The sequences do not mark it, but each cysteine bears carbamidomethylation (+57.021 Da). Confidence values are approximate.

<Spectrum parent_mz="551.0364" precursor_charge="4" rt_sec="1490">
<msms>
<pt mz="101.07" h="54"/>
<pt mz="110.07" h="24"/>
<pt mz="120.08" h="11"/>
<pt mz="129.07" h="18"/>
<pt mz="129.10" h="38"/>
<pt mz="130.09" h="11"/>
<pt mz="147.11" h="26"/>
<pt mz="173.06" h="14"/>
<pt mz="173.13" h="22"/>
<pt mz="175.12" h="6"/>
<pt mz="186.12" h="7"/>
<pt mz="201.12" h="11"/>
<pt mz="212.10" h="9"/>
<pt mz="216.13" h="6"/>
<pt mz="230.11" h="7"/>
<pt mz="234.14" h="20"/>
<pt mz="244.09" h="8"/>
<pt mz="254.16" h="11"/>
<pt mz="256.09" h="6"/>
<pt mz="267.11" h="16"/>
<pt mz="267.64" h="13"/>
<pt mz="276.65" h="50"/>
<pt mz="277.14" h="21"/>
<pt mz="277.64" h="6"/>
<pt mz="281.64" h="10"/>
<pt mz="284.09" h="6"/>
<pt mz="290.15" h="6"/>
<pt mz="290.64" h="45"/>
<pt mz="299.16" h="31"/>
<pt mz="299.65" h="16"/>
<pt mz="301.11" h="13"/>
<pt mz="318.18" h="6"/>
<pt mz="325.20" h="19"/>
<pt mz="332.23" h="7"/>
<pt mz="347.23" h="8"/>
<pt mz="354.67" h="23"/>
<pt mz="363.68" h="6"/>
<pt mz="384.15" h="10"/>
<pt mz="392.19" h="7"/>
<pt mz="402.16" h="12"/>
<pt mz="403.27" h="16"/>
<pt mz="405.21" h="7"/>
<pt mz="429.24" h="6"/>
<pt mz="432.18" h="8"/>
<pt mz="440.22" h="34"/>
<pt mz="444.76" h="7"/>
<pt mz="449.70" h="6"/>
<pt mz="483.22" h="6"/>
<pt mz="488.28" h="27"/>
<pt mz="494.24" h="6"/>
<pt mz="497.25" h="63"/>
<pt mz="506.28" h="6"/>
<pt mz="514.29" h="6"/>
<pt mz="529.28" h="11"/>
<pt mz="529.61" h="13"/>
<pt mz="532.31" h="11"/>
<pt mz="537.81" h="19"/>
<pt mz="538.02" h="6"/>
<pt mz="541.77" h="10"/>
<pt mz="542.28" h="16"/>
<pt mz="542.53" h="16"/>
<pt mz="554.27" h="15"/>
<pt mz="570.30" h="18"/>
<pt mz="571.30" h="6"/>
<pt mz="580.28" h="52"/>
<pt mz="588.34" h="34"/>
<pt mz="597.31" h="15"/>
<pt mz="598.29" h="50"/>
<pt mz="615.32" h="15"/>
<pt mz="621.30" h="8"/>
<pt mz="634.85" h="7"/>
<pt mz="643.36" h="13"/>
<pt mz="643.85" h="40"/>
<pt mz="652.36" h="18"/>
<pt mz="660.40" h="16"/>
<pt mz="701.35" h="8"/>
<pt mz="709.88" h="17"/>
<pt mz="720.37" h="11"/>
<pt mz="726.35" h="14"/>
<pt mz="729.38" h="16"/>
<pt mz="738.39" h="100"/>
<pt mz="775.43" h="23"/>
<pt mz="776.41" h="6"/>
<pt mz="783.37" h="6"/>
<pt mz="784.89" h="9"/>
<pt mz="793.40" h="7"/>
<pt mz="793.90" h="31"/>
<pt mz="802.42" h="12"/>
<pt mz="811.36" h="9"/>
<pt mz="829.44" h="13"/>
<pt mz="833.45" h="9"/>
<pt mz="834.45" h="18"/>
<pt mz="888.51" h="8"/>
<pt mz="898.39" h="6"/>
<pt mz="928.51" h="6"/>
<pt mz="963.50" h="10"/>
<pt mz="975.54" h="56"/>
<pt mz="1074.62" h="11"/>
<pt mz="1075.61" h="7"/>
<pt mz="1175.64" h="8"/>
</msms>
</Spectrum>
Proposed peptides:
- RPADGTQGDQTVSIDKEAGKK (almost certain, 99%)
Mods: none | Backbone bonds with an ion: 18 of 20 | Precursor neutral mass: 2200.116 Da | Residues the ladder does not order: R1-P2, G19-K20
Fragment annotation: {"147.11": "y1+", "332.23": "y3+", "403.27": "y4+", "532.31": "y5+", "660.40": "y6+", "775.43": "y7+", "888.51": "y8+", "444.76": "y8++", "975.54": "y9+", "488.28": "y9++", "1074.62": "y10+", "537.81": "y10++", "588.34": "y11++", "652.36": "y12++", "709.88": "y13++", "738.39": "y14++", "802.42": "y15++", "254.16": "b2+", "325.20": "b3+", "440.22": "b4+", "497.25": "b5+", "598.29": "b6+", "299.65": "b6++", "726.35": "b7+", "363.68": "b7++", "783.37": "b8+", "392.19": "b8++", "898.39": "b9+", "449.70": "b9++", "129.10": "y1-H2O+", "130.09": "y1-NH3+", "643.36": "y12-H2O++", "643.85": "y12-NH3++", "729.38": "y14-H2O++", "793.40": "y15-H2O++", "793.90": "y15-NH3++", "212.10": "b4-NH3++", "580.28": "b6-H2O+", "290.64": "b6-H2O++", "354.67": "b7-H2O++", "570.30": "a6+", "129.07": "int AG", "173.06": "int DG", "173.13": "int TV-CO", "186.12": "int GK", "201.12": "int TV", "230.11": "int TQ", "244.09": "int DQ", "301.11": "int QGD", "402.16": "int DGTQ", "101.07": "Imm-Q"}

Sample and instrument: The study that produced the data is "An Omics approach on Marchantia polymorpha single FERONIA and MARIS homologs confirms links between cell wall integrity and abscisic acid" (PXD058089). Species: Marchantia polymorpha. Sample details: run type: fraction series; material: thallus with rhizoids; pooled conditions: Tak-1, Tak-2, Mpfer-1, Mpmri-1; extract: strong cation exchange fractionation; fraction: SCX fraction 8. Enzyme: trypsin. Mass spectrometer: Q Exactive Plus. Fragmentation method: HCD.